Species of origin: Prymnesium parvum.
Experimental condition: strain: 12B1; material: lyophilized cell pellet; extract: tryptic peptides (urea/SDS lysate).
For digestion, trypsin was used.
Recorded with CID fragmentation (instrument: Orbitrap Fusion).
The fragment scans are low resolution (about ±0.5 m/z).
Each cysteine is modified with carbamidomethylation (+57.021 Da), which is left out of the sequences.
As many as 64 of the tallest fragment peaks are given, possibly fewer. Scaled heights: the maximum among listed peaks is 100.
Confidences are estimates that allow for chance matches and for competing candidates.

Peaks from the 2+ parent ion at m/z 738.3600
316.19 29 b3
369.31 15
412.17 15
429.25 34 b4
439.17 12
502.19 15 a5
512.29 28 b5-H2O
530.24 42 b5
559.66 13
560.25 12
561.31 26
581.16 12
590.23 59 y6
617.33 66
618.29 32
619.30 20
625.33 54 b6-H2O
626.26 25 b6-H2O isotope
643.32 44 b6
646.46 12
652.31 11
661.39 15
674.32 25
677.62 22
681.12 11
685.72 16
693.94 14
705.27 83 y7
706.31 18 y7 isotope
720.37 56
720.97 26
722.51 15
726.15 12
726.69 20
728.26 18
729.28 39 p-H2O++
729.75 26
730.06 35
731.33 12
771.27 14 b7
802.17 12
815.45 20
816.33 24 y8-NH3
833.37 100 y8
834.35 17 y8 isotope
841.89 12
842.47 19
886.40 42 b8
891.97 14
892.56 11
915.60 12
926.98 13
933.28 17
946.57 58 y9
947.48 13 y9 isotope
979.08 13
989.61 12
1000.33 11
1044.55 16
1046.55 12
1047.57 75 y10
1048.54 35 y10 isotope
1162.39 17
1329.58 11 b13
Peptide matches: {"SDIITIQDPSDGSK": 0.99}
Chemical formula: C61H102N16O26
Theoretical neutral mass: 1474.7151 Da
Mass error: -6.5 ppm
Intensity explained: 52%
Bonds covered: 7 of 13
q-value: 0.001
From protein: RING-type E3 ubiquitin transferase (AB1Y20_008435, A0AB34IUI7)
Protein's organism: Prymnesium parvum
Observed mass: 1474.705 Da
Order taken from the database: S1-I3, P9-S13